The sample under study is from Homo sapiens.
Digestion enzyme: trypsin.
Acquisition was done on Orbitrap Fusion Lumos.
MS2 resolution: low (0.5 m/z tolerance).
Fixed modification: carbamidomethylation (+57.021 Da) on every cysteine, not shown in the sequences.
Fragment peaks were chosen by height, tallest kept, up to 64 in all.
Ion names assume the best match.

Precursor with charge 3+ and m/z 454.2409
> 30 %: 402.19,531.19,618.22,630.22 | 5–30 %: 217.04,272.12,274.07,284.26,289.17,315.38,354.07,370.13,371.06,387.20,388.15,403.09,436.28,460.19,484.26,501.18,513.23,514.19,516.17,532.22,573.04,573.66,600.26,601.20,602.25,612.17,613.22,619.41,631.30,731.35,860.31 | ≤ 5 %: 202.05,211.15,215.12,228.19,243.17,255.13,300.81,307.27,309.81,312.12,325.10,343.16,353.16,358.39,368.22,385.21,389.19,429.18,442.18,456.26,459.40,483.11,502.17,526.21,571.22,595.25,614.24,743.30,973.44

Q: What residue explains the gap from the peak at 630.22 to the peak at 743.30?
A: Difference 113.08, in line with leucine or isoleucine (L/I) (residue mass 113.08).

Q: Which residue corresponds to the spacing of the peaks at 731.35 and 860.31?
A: Peak-to-peak difference 128.96; matches glutamate (E), residue mass 129.04.

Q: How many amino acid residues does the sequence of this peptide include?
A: 12 amino acid residues.

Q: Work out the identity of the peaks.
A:
mz,ion
274.07,y2
618.22,y5
731.35,y6
860.31,y7
402.19,b4
501.18,b5
630.22,b6
743.30,b7
343.16,y3-H2O
600.26,y5-H2O
483.11,b5-H2O
612.17,b6-H2O
403.09,b4 isotope
502.17,b5 isotope
601.20,y5-H2O isotope
619.41,y5 isotope
631.30,b6 isotope

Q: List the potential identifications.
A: SQEGVELEKSVR
Match confidence: secure
Other possibilities: nothing close

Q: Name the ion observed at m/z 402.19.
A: Ion: b4. m/z: 402.19. Corresponds to the first 4 residues (SQEG), charge 1+.

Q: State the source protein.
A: Shiftless antiviral inhibitor of ribosomal frameshifting protein (SHFL, Q9NUL5), residues 2 to 13.